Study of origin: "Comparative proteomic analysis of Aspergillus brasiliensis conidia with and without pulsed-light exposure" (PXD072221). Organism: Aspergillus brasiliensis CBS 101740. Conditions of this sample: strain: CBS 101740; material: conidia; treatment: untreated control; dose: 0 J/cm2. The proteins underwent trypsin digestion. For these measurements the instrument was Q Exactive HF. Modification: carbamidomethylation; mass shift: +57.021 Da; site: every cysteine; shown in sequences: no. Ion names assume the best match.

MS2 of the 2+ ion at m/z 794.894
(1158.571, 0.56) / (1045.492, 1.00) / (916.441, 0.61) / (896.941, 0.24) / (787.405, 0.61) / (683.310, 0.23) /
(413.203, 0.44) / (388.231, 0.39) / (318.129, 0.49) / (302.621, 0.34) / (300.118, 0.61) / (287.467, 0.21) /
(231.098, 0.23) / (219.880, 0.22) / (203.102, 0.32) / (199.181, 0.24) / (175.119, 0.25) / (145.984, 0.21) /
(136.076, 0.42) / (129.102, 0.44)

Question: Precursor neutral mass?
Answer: Applying (m/z − 1.00728) × 2 yields 1587.773 Da.

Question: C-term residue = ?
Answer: The residue is arginine (R).

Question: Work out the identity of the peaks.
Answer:
175.119 y1
388.231 y4
787.405 y8
916.441 y9
1045.492 y10
1158.571 y11
231.098 b2
318.129 b3
300.118 b3-H2O
413.203 b4-H2O
203.102 a2

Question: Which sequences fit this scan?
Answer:
1. TESLLEEGNLDAAAR	0.99

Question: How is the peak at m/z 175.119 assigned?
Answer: What appears at m/z 175.119 is y1, namely the last residue (R), charge 1+.

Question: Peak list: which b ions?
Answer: b2 and b3.

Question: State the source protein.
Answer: MICOS complex subunit MIC60 (ASPBRDRAFT_75860, A0A1L9UHW4), residues 576 to 590.